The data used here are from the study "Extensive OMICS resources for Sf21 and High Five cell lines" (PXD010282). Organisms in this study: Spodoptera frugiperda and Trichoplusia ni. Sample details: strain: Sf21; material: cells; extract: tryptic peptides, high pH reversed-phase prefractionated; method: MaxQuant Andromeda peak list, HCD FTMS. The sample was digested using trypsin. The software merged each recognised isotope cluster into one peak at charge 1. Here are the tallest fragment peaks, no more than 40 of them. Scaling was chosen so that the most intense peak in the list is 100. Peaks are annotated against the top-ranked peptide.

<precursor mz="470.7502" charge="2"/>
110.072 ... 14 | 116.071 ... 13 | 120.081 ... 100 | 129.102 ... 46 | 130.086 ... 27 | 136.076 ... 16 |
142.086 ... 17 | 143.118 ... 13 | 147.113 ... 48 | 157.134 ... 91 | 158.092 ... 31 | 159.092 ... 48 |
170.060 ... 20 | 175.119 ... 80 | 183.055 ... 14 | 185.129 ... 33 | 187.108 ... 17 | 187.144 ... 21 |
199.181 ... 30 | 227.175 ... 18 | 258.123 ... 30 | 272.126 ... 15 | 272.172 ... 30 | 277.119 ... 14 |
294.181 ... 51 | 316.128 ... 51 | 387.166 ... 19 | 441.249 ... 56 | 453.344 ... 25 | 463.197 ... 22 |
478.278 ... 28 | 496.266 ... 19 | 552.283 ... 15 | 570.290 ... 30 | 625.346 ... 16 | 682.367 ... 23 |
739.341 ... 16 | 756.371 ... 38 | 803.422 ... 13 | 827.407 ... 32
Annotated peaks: y1 at 147.113 | y2 at 294.181 | y3 at 441.249 | y4 at 570.290 | y5 at 756.371 | y6 at 827.407 | b2 at 185.129 | y1-H2O at 129.102 | y1-NH3 at 130.086 | y4-H2O at 552.283 | y5-NH3 at 739.341 | a2 at 157.134 | int AW at 258.123 | int EF at 277.119 | int WE at 316.128 | int AWE at 387.166 | int WEF at 463.197 | Imm-F at 120.081 | Imm-W at 159.092
Top hit: LAWEFFK
Assignment confidence: very high
Molecular formula: C49H65N9O10; Monoisotopic mass: 939.4854 Da; Mass error: +0.4 ppm; Backbone bonds with an ion: 6 of 6; Observed mass: 939.486 Da; Cleavage: one end was not made by the enzyme